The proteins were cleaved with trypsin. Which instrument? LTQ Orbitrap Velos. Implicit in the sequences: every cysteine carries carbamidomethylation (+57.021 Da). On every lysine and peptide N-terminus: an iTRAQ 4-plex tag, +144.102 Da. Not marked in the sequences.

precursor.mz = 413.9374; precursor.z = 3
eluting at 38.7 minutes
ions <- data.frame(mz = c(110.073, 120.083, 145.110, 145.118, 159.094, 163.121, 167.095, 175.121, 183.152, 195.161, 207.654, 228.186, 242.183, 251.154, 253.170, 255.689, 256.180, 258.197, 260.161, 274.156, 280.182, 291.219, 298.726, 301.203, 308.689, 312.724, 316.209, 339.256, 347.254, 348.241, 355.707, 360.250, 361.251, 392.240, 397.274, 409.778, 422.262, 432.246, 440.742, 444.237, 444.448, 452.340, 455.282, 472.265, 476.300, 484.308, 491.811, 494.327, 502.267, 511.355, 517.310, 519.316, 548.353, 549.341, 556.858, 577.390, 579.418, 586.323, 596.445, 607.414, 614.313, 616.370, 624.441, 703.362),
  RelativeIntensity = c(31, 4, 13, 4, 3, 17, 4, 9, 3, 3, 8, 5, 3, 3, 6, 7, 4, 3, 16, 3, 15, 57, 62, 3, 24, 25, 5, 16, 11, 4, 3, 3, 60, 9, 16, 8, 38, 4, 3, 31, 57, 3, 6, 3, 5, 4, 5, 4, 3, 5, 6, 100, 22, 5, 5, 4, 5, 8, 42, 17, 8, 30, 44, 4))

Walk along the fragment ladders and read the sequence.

Since the precursor at m/z 413.9374 has charge 3+, its neutral mass is 1238.790 Da.

y ions, from the C-terminus, starting at water plus a proton (19.018):
y1 291.219: +272.201 = K(+144.10)
y2 422.262: +131.043 = M
y3 519.316: +97.054 = P
y4 616.370: +97.054 = P
Between the last y ion and the whole peptide (MH+): 623.43 = an open gap

b ions: N-terminus first, starting mass one proton (1.007):
b1 258.197: +257.190 = L/I with the terminal +144.10
b3 511.355: +253.158 = possibly P + R (order not shown)
b4 624.441: +113.086 = L/I

Reading, N- to C-terminus: L<253.158>LPPMK (unresolved stretches are given as masses). L = Leu or Ile.

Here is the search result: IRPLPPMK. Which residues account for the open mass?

RP weighs 253.154, for the gap of 253.158.
Whole peptide: calculated 1238.778 Da, measured 1238.790.

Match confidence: highly likely, 90%
Ion assignments: 207.654: b2²⁺ | 256.180: b3²⁺ | 258.197: b1 | 260.161: y3²⁺ | 291.219: y1 | 308.689: y4²⁺ | 312.724: b4²⁺ | 361.251: b5²⁺ | 397.274: b2-NH3 | 409.778: b6²⁺ | 422.262: y2 | 491.811: y7²⁺ | 494.327: b3-NH3 | 511.355: b3 | 519.316: y3 | 596.445: a4 | 607.414: b4-NH3 | 616.370: y4 | 624.441: b4